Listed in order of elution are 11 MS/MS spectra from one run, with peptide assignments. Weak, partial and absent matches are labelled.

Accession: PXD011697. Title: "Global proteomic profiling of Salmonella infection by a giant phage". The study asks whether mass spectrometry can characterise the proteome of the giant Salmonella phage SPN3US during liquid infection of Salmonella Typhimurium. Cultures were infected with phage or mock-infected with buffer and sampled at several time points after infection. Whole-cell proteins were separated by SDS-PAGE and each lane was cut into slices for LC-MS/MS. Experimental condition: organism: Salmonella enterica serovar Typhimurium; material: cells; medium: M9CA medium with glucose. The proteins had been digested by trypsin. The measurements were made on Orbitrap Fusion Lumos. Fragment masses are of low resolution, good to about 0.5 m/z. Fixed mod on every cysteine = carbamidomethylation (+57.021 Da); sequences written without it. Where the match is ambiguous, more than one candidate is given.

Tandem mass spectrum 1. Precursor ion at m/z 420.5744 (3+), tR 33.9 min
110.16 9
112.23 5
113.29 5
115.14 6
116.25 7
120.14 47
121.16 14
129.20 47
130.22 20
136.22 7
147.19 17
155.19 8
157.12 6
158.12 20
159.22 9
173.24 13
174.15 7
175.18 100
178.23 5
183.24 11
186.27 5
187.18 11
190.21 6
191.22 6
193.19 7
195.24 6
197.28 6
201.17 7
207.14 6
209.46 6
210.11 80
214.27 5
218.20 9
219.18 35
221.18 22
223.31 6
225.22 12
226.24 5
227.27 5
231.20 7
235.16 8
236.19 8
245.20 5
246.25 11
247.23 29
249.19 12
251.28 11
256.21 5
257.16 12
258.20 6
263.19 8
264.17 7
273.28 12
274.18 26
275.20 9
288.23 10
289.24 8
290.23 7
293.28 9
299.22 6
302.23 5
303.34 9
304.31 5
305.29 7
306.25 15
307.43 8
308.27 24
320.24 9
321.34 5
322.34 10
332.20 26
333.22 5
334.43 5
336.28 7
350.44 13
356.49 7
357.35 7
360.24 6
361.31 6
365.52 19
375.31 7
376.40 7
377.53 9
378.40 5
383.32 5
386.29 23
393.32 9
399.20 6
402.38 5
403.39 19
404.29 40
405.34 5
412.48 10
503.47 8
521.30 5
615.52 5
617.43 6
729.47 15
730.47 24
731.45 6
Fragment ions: -
Candidate peptides: no confident match

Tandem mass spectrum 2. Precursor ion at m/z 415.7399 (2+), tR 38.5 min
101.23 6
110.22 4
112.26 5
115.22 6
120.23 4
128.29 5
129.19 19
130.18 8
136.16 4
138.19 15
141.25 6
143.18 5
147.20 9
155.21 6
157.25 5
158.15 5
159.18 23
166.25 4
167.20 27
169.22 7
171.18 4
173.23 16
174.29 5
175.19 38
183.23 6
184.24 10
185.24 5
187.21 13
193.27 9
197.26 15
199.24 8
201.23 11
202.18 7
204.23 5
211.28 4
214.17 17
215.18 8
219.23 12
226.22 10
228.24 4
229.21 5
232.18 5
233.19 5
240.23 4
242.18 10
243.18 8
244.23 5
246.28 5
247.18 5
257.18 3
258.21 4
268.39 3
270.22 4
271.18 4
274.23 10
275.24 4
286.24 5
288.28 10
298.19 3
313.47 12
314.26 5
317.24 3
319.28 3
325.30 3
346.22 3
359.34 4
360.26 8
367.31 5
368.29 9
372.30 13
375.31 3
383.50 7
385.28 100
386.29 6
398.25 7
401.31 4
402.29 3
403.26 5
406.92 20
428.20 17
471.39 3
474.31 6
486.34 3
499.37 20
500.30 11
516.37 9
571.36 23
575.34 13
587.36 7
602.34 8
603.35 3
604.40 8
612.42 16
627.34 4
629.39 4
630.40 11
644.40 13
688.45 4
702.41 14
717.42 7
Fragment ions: 147.20: y1 +K | 372.30: y3 +KP | 644.40: y6 +SGQ | 187.21: b2 +SV | 274.23: b3 +S | 587.36: b6 +GQK | 129.19: y1-H2O | 226.22: y2-H2O | 169.22: b2-H2O | 159.18: a2 | 406.92: parent-H2O^2
Candidate peptides:
1. SVSGQKPK - fair

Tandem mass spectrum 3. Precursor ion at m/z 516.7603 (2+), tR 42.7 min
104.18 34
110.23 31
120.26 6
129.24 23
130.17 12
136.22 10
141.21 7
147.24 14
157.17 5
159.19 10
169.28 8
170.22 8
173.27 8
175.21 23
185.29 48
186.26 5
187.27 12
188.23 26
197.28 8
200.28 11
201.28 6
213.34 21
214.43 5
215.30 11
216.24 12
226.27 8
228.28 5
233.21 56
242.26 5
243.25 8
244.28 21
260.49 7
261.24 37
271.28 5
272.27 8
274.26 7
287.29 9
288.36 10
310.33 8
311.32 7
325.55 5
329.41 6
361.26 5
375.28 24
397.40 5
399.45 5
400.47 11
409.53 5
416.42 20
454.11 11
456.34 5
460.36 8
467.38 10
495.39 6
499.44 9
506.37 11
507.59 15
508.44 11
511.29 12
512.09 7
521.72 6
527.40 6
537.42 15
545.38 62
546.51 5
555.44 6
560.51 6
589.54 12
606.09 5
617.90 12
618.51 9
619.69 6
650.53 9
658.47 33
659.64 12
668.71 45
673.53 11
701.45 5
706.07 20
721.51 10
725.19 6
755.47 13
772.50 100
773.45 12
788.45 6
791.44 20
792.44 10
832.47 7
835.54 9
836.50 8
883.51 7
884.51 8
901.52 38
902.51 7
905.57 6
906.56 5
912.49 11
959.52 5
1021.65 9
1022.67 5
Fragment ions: 175.21: y1 +R | 288.36: y2 +L | 416.42: y3 +Q | 545.38: y4 +E | 658.47: y5 +I | 772.50: y6 +N | 901.52: y7 +E | 261.24: b2 +ME | 375.28: b3 +N | 157.17: y1-H2O | 271.28: y2-NH3 | 527.40: y4-H2O | 755.47: y6-NH3 | 883.51: y7-H2O | 884.51: y7-NH3 | 243.25: b2-H2O | 233.21: a2 | 546.51: y4 M+1 | 659.64: y5 M+1 | 773.45: y6 M+1 | 902.51: y7 M+1
Candidate peptides:
1. MENIEQLR - firm
Molecular formula: C42H73N13O15S; Order not shown by the fragments: none

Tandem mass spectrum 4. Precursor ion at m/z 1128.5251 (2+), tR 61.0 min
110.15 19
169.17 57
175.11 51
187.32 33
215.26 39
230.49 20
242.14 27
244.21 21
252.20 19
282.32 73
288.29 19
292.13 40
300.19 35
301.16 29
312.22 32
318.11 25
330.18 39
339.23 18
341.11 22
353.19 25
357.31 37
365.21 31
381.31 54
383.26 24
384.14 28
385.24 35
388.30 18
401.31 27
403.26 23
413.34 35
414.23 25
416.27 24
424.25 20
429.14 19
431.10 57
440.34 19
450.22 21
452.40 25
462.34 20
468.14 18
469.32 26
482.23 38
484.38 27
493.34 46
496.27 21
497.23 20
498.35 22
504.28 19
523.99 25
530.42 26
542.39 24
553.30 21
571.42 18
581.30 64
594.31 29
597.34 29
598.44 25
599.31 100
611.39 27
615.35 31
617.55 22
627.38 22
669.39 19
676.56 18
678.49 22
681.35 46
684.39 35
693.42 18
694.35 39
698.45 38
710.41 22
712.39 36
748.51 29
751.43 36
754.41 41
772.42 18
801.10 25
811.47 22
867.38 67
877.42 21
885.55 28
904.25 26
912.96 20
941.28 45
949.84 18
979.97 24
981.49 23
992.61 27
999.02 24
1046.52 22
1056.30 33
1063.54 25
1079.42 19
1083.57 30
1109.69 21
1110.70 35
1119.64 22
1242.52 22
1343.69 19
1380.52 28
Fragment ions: -
Candidate peptides: not identified

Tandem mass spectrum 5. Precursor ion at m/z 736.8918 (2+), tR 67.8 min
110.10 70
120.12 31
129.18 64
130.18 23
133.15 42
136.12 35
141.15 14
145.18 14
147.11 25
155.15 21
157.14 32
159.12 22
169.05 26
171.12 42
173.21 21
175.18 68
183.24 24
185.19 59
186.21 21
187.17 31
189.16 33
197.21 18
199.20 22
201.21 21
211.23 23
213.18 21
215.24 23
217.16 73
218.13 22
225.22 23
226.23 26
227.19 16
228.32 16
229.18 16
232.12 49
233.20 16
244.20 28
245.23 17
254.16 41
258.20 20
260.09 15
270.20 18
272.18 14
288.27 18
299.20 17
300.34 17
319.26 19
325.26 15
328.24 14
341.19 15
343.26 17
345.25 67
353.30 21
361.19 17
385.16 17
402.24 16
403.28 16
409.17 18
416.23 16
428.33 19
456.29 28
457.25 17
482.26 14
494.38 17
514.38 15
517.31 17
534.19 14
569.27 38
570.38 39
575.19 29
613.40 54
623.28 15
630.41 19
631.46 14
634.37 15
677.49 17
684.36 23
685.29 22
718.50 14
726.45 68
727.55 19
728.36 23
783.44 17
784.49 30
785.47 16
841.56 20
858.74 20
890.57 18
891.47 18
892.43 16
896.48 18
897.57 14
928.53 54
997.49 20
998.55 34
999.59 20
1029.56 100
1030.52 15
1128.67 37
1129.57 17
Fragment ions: 175.18: y1 +R | 403.28: y3 +ID | 613.40: y5 +PI | 726.45: y6 +L | 841.56: y7 +D | 928.53: y8 +S | 1029.56: y9 +T | 1128.67: y10 +V | 185.19: b2 +IA | 345.25: b3 +C | 272.18: y2-H2O | 157.14: a2 | 416.23: a4 | 517.31: a5 | 727.55: y6 M+1 | 1030.52: y9 M+1 | 1129.57: y10 M+1
Candidate peptides:
1. IACVTSDLPIIDR - firm
Molecular formula: C63H109N17O21S; Order not shown by the fragments: I1-A2, P9-I10, I11-D12

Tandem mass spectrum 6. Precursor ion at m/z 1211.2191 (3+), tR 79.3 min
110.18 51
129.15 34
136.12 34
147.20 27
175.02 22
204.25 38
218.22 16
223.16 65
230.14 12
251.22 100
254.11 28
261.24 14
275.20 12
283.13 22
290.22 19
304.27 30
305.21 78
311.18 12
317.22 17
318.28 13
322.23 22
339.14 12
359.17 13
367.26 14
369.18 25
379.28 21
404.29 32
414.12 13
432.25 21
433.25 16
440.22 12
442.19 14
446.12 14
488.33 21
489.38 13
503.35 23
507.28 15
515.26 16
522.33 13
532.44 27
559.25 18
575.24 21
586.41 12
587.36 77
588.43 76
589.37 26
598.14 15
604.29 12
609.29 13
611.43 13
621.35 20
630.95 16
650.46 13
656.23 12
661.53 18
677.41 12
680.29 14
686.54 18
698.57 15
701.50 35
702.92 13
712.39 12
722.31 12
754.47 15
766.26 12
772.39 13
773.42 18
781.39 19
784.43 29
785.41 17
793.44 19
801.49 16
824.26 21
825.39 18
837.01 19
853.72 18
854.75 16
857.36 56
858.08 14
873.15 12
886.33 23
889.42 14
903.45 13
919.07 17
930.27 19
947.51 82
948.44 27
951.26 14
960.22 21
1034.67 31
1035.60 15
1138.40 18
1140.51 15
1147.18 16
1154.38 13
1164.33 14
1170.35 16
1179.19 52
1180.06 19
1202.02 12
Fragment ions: -
Candidate peptides: no peptide assigned

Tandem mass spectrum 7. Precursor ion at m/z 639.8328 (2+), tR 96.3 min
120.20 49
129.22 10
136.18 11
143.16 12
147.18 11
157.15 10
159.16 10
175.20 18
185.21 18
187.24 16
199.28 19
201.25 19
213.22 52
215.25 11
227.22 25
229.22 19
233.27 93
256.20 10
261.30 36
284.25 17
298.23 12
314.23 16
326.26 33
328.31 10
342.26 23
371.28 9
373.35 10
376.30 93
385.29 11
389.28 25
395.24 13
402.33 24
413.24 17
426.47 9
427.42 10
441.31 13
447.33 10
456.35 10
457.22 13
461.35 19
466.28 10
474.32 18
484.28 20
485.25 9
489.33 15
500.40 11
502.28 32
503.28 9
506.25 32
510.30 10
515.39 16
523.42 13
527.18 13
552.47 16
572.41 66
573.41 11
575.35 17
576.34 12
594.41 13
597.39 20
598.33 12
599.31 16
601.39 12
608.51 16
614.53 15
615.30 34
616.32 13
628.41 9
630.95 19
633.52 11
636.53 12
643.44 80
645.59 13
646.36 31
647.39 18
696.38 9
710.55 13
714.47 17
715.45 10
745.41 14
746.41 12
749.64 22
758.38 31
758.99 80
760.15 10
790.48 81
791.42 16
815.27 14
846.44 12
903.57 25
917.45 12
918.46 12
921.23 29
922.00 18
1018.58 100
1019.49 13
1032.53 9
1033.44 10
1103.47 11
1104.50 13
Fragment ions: -
Candidate peptides: unidentified

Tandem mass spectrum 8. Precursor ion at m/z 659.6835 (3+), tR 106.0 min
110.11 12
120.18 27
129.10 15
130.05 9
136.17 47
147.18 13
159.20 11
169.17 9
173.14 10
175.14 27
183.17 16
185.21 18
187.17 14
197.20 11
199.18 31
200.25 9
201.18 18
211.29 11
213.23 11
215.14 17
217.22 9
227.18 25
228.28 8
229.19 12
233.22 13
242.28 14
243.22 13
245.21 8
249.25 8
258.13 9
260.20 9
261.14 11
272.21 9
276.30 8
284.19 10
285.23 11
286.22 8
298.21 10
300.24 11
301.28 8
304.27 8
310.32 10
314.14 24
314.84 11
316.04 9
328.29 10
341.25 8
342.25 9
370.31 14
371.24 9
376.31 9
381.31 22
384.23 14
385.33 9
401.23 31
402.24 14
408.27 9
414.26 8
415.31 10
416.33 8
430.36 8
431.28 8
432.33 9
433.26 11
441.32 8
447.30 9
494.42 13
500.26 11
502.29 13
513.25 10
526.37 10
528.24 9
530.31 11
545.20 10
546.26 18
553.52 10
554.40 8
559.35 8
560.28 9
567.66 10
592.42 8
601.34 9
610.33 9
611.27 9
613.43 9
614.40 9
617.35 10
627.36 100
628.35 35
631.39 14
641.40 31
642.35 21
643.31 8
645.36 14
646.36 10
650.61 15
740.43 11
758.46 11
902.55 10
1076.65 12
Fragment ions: -
Candidate peptides: no confident match

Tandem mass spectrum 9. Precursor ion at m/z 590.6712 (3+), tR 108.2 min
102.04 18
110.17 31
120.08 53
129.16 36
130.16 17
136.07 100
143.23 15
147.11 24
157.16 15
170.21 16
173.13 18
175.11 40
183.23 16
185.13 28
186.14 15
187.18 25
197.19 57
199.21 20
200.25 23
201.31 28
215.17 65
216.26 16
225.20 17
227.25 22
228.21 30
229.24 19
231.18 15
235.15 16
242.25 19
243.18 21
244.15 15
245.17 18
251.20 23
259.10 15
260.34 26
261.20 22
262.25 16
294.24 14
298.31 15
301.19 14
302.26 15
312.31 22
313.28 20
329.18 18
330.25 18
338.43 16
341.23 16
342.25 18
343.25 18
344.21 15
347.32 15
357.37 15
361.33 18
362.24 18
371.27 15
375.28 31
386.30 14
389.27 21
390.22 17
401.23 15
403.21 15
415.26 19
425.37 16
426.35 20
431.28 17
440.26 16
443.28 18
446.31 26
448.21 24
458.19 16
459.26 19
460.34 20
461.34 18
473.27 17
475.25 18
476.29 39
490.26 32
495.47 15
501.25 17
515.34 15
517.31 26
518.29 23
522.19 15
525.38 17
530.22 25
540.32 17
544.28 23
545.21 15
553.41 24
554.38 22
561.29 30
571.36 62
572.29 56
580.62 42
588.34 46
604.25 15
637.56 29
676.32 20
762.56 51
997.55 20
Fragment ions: -
Candidate peptides: no confident match

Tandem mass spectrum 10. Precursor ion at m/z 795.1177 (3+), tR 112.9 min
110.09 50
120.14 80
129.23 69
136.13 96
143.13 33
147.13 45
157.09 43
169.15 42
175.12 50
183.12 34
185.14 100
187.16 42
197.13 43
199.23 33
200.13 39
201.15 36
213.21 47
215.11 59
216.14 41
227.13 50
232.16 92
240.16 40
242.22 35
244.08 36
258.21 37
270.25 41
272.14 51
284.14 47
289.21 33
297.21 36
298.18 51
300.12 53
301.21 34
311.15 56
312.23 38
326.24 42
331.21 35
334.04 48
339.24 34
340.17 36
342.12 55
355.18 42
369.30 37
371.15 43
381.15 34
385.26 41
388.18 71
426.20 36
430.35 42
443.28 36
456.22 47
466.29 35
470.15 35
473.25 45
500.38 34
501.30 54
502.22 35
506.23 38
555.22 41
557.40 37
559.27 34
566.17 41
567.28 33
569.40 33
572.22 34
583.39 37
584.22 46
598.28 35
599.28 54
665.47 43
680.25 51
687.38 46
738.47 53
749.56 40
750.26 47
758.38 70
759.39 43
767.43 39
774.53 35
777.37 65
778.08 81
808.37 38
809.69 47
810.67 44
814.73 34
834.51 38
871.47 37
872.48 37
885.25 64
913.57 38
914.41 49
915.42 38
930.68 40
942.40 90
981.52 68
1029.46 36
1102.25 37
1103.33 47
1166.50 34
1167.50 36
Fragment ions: -
Candidate peptides: unidentified

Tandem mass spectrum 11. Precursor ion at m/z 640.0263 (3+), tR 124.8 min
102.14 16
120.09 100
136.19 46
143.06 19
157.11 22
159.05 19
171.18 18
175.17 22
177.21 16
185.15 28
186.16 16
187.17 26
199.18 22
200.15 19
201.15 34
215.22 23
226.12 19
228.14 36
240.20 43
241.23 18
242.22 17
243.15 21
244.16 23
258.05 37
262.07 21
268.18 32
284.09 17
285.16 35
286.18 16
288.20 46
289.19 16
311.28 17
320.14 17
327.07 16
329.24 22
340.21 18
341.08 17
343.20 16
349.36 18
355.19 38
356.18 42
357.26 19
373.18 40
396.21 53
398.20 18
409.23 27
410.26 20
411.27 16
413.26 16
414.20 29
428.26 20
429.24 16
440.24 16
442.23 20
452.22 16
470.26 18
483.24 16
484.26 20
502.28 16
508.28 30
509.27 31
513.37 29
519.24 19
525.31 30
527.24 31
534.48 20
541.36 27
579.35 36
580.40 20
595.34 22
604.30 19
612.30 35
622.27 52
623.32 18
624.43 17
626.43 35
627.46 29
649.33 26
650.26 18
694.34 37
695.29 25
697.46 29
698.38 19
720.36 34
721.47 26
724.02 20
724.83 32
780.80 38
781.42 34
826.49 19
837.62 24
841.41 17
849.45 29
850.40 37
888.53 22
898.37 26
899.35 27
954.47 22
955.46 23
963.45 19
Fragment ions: -
Candidate peptides: no peptide assigned